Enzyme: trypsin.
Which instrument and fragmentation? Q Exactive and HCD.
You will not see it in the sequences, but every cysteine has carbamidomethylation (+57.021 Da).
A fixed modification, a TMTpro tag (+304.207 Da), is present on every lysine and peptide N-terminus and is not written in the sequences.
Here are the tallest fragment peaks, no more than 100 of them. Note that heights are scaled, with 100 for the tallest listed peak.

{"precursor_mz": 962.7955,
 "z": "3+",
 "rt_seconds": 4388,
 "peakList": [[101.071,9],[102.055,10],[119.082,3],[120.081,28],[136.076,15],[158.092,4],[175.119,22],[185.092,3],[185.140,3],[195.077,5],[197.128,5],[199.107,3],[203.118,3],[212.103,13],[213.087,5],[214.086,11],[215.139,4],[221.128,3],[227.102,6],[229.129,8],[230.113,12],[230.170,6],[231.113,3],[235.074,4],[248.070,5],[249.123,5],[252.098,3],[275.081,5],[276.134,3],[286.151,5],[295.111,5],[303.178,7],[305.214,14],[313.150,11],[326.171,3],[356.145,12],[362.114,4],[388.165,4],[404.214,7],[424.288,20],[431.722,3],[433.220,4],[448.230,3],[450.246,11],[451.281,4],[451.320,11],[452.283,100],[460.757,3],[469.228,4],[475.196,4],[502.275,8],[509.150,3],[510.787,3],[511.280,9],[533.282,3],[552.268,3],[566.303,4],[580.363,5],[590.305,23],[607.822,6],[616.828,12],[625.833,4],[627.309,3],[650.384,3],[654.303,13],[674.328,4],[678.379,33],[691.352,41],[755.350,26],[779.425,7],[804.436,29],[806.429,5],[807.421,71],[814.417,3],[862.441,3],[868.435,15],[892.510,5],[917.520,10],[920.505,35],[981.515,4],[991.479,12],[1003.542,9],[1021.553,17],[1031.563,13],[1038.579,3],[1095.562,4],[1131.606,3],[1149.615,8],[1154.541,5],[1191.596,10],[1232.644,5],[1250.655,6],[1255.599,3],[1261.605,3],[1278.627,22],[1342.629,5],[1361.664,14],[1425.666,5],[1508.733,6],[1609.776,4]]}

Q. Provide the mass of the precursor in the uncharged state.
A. Computed: 2885.365 Da. Method: (m/z − 1.00728) × 3.

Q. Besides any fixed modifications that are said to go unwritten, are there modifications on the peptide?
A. Yes, oxidation on M10 and oxidation on M18.

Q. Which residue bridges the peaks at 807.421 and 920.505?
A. Measured gap 113.084 versus residue mass 113.084: a match to leucine or isoleucine (L/I).

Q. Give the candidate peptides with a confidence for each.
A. FPEELTQTFM[Oxidation]SCNLITGM[Oxidation]FQR (confident)

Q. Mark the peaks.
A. 101.071 [immonium Q] | 102.055 [immonium E] | 120.081 [immonium F] | 158.092 [y1-NH3] | 175.119 [y1] | 197.128 [internal-LT-H2O] | 199.107 [internal-PE-CO] | 212.103 [internal-TQ-H2O] | 215.139 [internal-LT] | 221.128 [internal-TF-CO] | 227.102 [internal-PE] | 230.113 [internal-TQ] | 231.113 [internal-TF-H2O] | 235.074 [internal-M[Oxidation]S] | 248.070 [internal-SC] | 249.123 [internal-TF] | 275.081 [internal-CN] | 276.134 [internal-FQ] | 286.151 [y2-NH3] | 295.111 [internal-FM[Oxidation]] | 303.178 [y2] | 305.214 [whole tag] | 356.145 [internal-PEE] | 362.114 [internal-SCN] | 388.165 [internal-CNL] | 424.288 [a1] | 433.220 [y3-NH3] | 450.246 [y3] | 452.283 [b1] | 469.228 [internal-PEEL] | 475.196 [internal-SCNL] | 509.150 [internal-M[Oxidation]SCN] | 533.282 [y4-CH4SO] | 590.305 [y5-CH4SO] | 650.384 [a3] | 654.303 [y5] | 678.379 [b3] | 691.352 [y6-CH4SO] | 755.350 [y6] | 779.425 [a4] | 804.436 [y7-CH4SO] | 807.421 [b4] | 868.435 [y7] | 892.510 [a5] | 917.520 [y8-CH4SO] | 920.505 [b5] | 981.515 [y8] | 1003.542 [b6-H2O] | 1021.553 [b6] | 1031.563 [y9-CH4SO] | 1095.562 [y9] | 1131.606 [b7-H2O] | 1149.615 [b7] | 1191.596 [y10-CH4SO] | 1232.644 [b8-H2O] | 1250.655 [b8] | 1255.599 [y10] | 1278.627 [y11-CH4SO] | 1342.629 [y11] | 1425.666 [y12-CH4SO]

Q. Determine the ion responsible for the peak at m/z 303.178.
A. Peak at m/z 303.178, assigned y2: the last 2 residues (QR), charge 1+.

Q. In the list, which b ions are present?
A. b1, b3, b4, b5, b6, b7 and b8.

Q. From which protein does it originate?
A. Elongation factor 1-gamma (EEF1G, P26641), residues 328 to 348.

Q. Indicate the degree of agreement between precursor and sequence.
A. Theoretical m/z 962.7980; mass error -2.6 ppm.